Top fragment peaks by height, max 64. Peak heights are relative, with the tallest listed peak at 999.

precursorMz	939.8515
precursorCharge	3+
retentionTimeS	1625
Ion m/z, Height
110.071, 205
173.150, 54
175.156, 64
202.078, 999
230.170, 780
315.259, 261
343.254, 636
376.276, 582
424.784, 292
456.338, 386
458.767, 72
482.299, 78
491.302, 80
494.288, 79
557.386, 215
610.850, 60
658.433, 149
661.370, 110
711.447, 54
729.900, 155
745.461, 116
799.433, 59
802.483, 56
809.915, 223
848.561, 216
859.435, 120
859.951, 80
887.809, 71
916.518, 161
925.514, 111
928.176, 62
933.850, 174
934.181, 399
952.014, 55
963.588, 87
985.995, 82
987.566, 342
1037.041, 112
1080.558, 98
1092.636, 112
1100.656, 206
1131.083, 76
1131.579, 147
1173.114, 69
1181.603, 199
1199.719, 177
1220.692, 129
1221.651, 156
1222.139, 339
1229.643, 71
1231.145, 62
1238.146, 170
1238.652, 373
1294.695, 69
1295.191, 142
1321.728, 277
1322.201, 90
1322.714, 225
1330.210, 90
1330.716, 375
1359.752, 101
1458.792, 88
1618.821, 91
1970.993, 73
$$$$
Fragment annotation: {"376.28": "y1 +K[TMT6plex]", "491.30": "y2 +D", "848.56": "y3 +K[TMT6plex]", "424.78": "y3++", "963.59": "y4 +D", "482.30": "y4++", "1092.64": "y5 +E", "1220.69": "y6 +Q", "610.85": "y6++", "1321.73": "y7 +T", "661.37": "y7++", "1458.79": "y8 +H", "729.90": "y8++", "1618.82": "y9 +C[Carbamidomethyl]", "809.92": "y9++", "1037.04": "y15++", "1080.56": "y16++ +S", "1131.08": "y17++ +T", "1181.60": "y18++ +T", "1238.15": "y19++ +I", "343.25": "b1 +[TMT6plex]-I", "456.34": "b2 +I", "557.39": "b3 +T", "658.43": "b4 +T", "745.46": "b5 +S", "802.48": "b6 +G", "987.57": "b9 +GGA", "1100.66": "b10 +L", "1199.72": "b11 +V", "1359.75": "b12 +C[Carbamidomethyl]", "799.43": "b14++ +HT", "1221.65": "b19++", "1229.64": "y19-NH3++", "315.26": "a1", "933.85": "precursor-H2O+++", "934.18": "precursor-NH3+++", "110.07": "immonium H", "230.17": "whole tag", "1131.58": "y17++ iso1", "1238.65": "y19++ iso1"}
Interpretation: [TMT6plex]-IITTSGGGALVC[Carbamidomethyl]HTQEDK[TMT6plex]DK[TMT6plex] (prob. 99%)
Calculated monoisotopic mass: 2816.5311 Da
Mass error: +0.6 ppm
Matched intensity: 70%
Precursor neutral mass: 2816.533 Da
Order not fixed by the main ion series: G7-A9

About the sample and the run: This sample is of Chryseobacterium sp. P567 origin. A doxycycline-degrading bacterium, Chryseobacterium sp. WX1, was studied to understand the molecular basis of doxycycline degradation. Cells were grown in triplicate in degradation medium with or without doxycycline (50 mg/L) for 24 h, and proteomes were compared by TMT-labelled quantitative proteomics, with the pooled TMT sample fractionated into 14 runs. Sample conditions: strain: WX1; material: cells; time: 24 h; medium: doxycycline degradation medium. enzyme=trypsin. These are HCD spectra acquired on Orbitrap Exploris 480.